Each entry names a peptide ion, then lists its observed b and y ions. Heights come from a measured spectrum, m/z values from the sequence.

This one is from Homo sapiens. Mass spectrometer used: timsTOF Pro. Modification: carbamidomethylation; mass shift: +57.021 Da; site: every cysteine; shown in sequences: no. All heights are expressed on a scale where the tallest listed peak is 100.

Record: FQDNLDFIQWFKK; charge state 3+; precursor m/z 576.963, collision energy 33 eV
422.276 100 y3
505.204 84 b4
608.355 53 y4
733.315 11 b6
736.414 74 y5
849.498 48 y6
1111.594 64 y8

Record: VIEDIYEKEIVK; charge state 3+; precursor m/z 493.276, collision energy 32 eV
213.160 100 b2
616.403 73 y5
745.445 70 y6
908.509 61 y7
1021.593 22 y8
1136.620 66 y9

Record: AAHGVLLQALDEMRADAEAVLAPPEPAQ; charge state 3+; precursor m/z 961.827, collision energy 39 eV
280.140 26 b3
315.166 24 y3
436.230 20 b5
541.262 29 y5
638.314 100 y6
709.352 15 y7
753.398 26 b14++
767.897 18 y15++
790.457 16 b8
822.436 6 y8
921.504 21 y9
946.470 13 b18++
974.578 13 b10
981.989 23 b19++
1031.523 21 b20++
1088.065 7 b21++
1089.605 21 b11
1123.583 15 b22++
1192.621 6 y12
1285.158 24 b25++

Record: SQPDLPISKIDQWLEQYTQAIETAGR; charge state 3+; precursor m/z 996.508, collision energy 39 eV
404.225 87 y4
533.268 51 y5
541.262 78 b5
555.283 70 y10++
638.314 76 b6
646.352 40 y6
683.833 62 y12++
717.389 39 y7
740.376 64 y13++
751.398 16 b7
754.891 89 b13++
838.430 55 b8
845.448 52 y8
875.954 86 b15++
939.983 92 b16++
946.495 46 y9
1075.547 37 y18++
1109.559 100 y10
1175.605 72 y20++
1280.674 46 y22++

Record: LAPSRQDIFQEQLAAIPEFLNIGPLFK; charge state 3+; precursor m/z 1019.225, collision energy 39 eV
504.318 44 y4
561.340 29 y5
637.861 62 y11++
643.330 81 b11++
674.424 29 y6
694.403 50 y12++
707.360 55 b12++
729.921 56 y13++
763.902 4 b13++
765.440 47 y14++
768.400 12 b7
788.466 25 y7
799.420 53 b14++
821.982 44 y15++
834.939 100 b15++
881.484 43 b8
891.481 98 b16++
901.551 20 y8
1014.562 24 y18++
1028.552 46 b9
1048.619 5 y9
1078.063 80 b19++
1191.626 30 b21++
1274.714 73 y11
1276.679 36 b23++
1387.798 23 y12
1413.712 5 b12
1529.873 12 y14
1597.833 38 b14

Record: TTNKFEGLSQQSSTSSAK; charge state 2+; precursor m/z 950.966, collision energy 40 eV
445.241 38 b4
721.352 54 b6
795.384 100 y8
891.457 47 b8
1010.475 53 y10
1180.580 53 y12
1234.606 9 b11
1309.623 47 y13

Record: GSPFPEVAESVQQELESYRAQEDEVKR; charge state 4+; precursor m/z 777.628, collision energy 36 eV
647.331 68 y10++
690.847 96 y11++
714.346 100 b7
755.368 76 y12++
811.910 46 y13++
876.432 63 y14++
940.461 74 y15++
1004.490 91 y16++
1162.062 58 y19++
1197.580 90 y20++

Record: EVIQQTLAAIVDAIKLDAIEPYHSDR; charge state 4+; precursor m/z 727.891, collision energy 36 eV
677.300 29 y5
722.365 35 y12++
774.353 42 y6
778.907 58 y13++
903.396 100 y7
954.525 19 b9
1013.534 88 y18++
1016.480 24 y8
1049.052 57 y19++
1087.517 34 y9
1465.826 7 b14

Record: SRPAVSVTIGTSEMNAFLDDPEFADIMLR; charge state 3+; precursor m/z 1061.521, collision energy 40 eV
288.203 46 y2
419.243 62 y3
511.299 82 b5
532.328 53 y4
546.281 57 y9++
603.795 94 y10++
643.341 53 b13++
647.354 41 y5
697.399 34 b7
717.850 49 y12++
718.392 45 y6
765.883 66 b15++
798.447 27 b8
801.401 83 b16++
826.903 63 y14++
865.460 43 y7
874.935 52 b17++
883.925 51 y15++
911.531 65 b9
931.477 14 b18++
988.991 53 b19++
1046.504 86 b20++
1091.555 100 y9
1206.582 57 y10
1233.086 54 b23++
1321.609 41 y11
1434.693 37 y12
1601.795 33 b16

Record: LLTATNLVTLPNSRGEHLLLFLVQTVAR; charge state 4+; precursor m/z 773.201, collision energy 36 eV
328.223 59 b3
446.272 64 y4
574.331 71 y5
614.351 32 b6
673.399 77 y6
786.483 100 y7
909.497 64 b17++
933.552 97 y8
1046.636 63 y9
1238.724 57 y22++

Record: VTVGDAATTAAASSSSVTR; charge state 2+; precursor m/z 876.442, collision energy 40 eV
357.213 40 b4
462.267 56 y4
472.240 50 b5
543.277 48 b6
614.314 47 b7
636.331 40 y6
715.362 54 b8
723.363 21 y7
794.400 26 y8
816.410 40 b9
865.437 100 y9
936.474 70 y10
1037.522 41 y11
1138.570 30 y12
1209.607 25 y13

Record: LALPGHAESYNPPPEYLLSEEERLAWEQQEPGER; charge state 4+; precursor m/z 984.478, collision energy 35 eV
458.236 71 y4
577.285 100 b11++
579.762 62 y9++
589.346 62 b6
625.812 71 b12++
674.338 82 b13++
814.395 53 y13++
843.396 81 y7
868.918 95 b16++
876.457 34 b9
925.460 48 b17++
943.437 78 y15++
982.002 88 b18++
986.953 70 y16++
1043.495 65 y17++
1153.564 55 b11
1154.560 35 b21++
1158.517 38 y9
1294.617 28 y21++
1343.143 62 y22++

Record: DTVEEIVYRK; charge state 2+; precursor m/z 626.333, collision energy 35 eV
466.277 100 y3
565.346 41 y4
574.235 26 b5
678.430 47 y5
807.472 59 y6
936.515 34 y7
1035.583 5 y8

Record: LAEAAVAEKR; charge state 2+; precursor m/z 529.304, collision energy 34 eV
303.214 100 y2
432.257 62 y3
456.245 58 b5
503.294 61 y4
555.314 47 b6
602.362 78 y5
673.399 56 y6
744.436 64 y7
873.479 70 y8
944.516 79 y9